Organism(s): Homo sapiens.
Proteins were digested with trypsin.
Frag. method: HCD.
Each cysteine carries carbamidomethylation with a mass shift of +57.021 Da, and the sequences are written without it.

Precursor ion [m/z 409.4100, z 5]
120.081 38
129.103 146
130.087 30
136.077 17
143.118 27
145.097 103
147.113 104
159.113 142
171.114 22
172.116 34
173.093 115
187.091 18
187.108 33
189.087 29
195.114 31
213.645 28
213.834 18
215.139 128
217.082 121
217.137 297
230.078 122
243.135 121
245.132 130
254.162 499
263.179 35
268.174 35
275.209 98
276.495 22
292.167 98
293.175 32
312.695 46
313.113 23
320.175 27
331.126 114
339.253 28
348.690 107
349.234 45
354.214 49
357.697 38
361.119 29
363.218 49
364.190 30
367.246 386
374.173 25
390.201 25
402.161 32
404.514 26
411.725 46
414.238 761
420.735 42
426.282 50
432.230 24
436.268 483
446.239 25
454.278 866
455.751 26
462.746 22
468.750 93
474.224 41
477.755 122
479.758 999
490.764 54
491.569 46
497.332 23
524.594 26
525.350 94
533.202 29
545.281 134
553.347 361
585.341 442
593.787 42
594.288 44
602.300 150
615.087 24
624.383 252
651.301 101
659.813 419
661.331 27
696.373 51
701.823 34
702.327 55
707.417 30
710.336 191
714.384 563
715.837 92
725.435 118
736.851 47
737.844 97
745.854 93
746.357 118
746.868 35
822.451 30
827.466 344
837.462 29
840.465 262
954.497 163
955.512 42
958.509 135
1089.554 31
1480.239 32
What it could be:
#1 RPLSVATDNMMLEFYKK (confidence 0.90)
PTMs: none
Chemical formula: C91H147N23O26S2
Mass error: -9.4 ppm
Bond coverage: 14 of 16
Measured neutral mass: 2042.014 Da
Order not fixed by the main ion series: R1-P2, F14-Y15
Fragment annotation: {"120.081": "immonium F", "129.103": "y1-H2O", "130.087": "y1-NH3", "136.077": "immonium Y", "143.118": "internal-VA-CO", "145.097": "internal-AT-CO", "147.113": "y1", "159.113": "internal-SV-CO", "171.114": "internal-VA", "173.093": "internal-AT", "187.108": "internal-SV", "189.087": "internal-TD-CO", "215.139": "internal-LE-CO", "217.082": "internal-TD", "217.137": "internal-ML-CO", "230.078": "internal-DN", "243.135": "internal-LE", "245.132": "internal-ML", "254.162": "b2", "268.174": "b5-H2O^2", "275.209": "y2", "276.495": "y6^3", "292.167": "internal-YK", "293.175": "y4^2", "312.695": "b6^2", "313.113": "internal-TDN-H2O", "320.175": "y7^3", "331.126": "internal-TDN", "339.253": "a3", "348.690": "y5-H2O^2", "349.234": "b3-H2O", "354.214": "b7-H2O^2", "357.697": "y5^2", "361.119": "internal-DNM", "363.218": "b7^2", "367.246": "b3", "374.173": "internal-MLE", "390.201": "internal-LEF", "402.161": "internal-ATDN", "411.725": "b8-H2O^2", "414.238": "y6^2", "420.735": "b8^2", "426.282": "a4", "436.268": "b4-H2O", "454.278": "b4", "468.750": "b9-H2O^2", "477.755": "b9^2", "479.758": "y7^2", "525.350": "a5", "545.281": "y8^2", "553.347": "b5", "585.341": "y4", "593.787": "y9-NH3^2", "594.288": "y9-NH3^2+i", "602.300": "y9^2", "624.383": "b6", "651.301": "y10-NH3^2", "659.813": "y10^2", "696.373": "y5-H2O", "701.823": "y11-NH3^2", "702.327": "y11-NH3^2+i", "707.417": "b7-H2O", "710.336": "y11^2", "714.384": "y5", "725.435": "b7", "736.851": "y12-H2O^2", "745.854": "y12^2", "746.357": "y12^2+i", "822.451": "b8-H2O", "827.466": "y6", "840.465": "b8", "954.497": "b9", "958.509": "y7", "1089.554": "y8"}